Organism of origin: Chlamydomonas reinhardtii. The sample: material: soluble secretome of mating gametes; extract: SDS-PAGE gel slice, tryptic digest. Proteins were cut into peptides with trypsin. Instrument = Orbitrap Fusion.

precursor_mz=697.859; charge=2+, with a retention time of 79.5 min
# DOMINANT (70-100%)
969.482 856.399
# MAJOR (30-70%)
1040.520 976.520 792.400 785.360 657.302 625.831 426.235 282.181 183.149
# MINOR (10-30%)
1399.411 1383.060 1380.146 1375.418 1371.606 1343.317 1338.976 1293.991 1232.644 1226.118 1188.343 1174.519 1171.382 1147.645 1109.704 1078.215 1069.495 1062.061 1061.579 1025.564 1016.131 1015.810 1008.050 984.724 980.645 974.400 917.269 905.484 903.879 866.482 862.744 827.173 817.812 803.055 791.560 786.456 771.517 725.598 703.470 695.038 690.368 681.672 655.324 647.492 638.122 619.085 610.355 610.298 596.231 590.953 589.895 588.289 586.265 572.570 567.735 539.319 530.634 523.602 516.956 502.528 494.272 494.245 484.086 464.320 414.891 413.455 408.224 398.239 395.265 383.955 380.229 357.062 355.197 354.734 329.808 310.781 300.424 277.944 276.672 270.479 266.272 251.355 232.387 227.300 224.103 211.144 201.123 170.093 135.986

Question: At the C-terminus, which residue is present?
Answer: R (arginine).

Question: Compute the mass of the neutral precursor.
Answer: Subtract 1.00728 from the m/z and multiply the result by 2: 1393.703 Da.

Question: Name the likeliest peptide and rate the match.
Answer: GSPLALAQAYM[Oxidation]TR (prob. 0.99)

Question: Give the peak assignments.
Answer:
586.265	y4+
657.302	y5+
785.360	y6+
856.399	y7+
969.482	y8+
1040.520	y9+
625.831	y11++
355.197	b4+
426.235	b5+
539.319	b6+
610.355	b7+
792.400	y7-CH4SO+
905.484	y8-CH4SO+
976.520	y9-CH4SO+
1232.644	y11-H2O+
224.103	b3-H2O+
408.224	b5-H2O+
398.239	a5+
282.181	int. PLA
395.265	int. PLAL